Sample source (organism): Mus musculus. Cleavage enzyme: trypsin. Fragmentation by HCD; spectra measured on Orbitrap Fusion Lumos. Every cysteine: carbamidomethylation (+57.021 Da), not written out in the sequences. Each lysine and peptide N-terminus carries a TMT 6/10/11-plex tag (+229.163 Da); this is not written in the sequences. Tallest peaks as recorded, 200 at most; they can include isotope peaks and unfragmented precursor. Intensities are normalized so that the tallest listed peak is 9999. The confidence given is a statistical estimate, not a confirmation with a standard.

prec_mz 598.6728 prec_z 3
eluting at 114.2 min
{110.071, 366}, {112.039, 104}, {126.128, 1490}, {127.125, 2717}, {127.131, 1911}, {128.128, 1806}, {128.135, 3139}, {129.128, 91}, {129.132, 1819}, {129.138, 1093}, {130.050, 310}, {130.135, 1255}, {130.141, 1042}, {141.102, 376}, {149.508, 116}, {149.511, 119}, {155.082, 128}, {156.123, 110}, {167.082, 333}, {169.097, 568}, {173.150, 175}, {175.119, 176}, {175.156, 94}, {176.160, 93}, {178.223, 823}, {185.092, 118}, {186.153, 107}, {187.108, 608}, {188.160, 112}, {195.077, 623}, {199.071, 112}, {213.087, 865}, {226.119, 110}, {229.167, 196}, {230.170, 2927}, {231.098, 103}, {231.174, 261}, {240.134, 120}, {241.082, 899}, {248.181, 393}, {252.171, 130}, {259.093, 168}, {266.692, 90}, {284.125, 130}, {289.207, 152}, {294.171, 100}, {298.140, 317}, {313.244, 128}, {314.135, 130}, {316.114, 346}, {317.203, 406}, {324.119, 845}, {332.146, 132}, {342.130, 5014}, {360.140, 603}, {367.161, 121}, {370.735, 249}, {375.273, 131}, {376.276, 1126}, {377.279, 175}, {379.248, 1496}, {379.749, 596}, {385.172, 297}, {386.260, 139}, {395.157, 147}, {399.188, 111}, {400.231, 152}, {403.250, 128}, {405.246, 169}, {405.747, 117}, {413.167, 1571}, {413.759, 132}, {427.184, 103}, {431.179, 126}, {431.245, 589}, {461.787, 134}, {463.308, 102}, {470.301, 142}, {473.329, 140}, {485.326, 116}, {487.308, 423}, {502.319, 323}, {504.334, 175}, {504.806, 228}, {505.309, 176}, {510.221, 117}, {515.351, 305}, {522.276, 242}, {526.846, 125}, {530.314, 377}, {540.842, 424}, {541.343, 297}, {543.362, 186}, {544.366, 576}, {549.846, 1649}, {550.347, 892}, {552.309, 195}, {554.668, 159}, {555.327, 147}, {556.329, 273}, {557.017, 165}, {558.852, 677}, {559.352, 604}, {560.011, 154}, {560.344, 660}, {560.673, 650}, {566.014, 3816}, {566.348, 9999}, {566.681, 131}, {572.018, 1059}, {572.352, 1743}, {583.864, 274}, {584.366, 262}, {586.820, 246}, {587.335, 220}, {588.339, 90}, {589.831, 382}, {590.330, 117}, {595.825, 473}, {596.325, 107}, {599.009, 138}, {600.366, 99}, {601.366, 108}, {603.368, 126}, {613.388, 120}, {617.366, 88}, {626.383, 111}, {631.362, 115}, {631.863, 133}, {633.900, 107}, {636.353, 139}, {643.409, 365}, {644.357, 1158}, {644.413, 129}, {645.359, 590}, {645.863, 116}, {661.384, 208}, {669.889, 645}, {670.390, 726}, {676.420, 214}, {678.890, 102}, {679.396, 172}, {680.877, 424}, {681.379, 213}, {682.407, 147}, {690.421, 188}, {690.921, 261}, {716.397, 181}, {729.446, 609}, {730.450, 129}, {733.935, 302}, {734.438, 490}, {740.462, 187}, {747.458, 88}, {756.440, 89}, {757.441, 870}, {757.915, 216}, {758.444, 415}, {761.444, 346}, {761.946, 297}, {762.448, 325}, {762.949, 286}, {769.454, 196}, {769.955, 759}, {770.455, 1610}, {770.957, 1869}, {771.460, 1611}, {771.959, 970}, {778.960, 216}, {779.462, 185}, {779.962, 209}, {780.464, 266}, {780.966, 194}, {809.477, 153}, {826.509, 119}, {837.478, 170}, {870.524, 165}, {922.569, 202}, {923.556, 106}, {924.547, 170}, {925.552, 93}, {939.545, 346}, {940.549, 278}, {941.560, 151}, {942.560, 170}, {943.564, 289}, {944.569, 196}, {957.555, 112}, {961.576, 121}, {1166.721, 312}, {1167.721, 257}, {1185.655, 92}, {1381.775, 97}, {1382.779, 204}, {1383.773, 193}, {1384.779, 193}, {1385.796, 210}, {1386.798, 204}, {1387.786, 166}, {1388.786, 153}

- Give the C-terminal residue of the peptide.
  Lysine (K).

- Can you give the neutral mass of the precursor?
  Multiplying (m/z − 1.00728) by 3 gives a neutral mass of 1792.997 Da.

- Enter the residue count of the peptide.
  Residues: 12.

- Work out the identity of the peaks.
  126.13 tag reporter
127.13 tag reporter
127.13 tag reporter
128.13 tag reporter
128.14 tag reporter
129.13 tag reporter
129.13 tag reporter
129.14 tag reporter
130.14 tag reporter
130.14 tag reporter
230.17 whole tag
231.17 whole tag iso1
266.69 y2 2+
289.21 a1
317.20 b1
370.74 y4-NH3 2+
376.28 y1
377.28 y1 iso1
379.25 y4 2+
379.75 y4 2+ iso1
403.25 a2
413.76 y5-H3PO4 2+
431.25 b2
470.30 y6-H3PO4 2+
502.32 a3
515.35 y2-NH3
526.85 y7-H3PO4 2+
530.31 b3
566.01 prec-H3PO4 3+
583.86 y9-H3PO4 2+
584.37 y9-H3PO4 2+ iso1
587.34 b4
588.34 b4 iso1
595.83 y8-NH3 2+
596.33 y8-NH3 2+ iso1
643.41 y3-NH3
644.36 b5
644.41 y3-NH3 iso1
645.36 b5 iso1
690.42 y11-H3PO4 2+
690.92 y11-H3PO4 2+ iso1
729.45 a6
730.45 a6 iso1
740.46 y4-NH3
757.44 b6
758.44 b6 iso1
826.51 y5-H3PO4
870.52 b7
939.55 b8-H3PO4
940.55 b8-H3PO4 iso1
941.56 b8-H3PO4 iso2
942.56 b8-H3PO4 iso3
1166.72 y9-H3PO4
1167.72 y9-H3PO4 iso1

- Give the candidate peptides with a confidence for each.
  {"SNVGGLLS[Phospho]PQRK": 0.98}

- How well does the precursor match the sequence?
  m/z (calc) = 598.6728; error = 0.0 ppm.